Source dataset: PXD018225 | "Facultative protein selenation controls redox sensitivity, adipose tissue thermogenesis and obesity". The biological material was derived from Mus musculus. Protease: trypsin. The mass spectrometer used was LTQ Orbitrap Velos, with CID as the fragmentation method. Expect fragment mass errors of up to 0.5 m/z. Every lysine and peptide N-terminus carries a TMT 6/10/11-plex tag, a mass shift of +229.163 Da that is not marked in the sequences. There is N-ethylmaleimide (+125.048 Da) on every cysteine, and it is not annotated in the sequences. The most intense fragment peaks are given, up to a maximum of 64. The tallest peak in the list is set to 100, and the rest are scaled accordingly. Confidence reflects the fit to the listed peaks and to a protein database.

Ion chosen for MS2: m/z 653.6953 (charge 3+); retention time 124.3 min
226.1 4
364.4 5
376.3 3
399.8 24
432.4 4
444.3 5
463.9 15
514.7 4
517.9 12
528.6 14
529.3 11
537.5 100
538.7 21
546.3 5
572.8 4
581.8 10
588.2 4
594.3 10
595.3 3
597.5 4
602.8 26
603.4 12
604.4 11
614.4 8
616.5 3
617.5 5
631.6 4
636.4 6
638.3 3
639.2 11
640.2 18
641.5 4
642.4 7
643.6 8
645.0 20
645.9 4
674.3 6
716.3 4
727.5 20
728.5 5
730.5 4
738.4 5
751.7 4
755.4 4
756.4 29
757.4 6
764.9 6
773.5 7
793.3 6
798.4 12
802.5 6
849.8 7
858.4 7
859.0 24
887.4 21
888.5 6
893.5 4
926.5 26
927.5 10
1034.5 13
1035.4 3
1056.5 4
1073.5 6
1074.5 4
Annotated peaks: no assignments
Assignment: no peptide assigned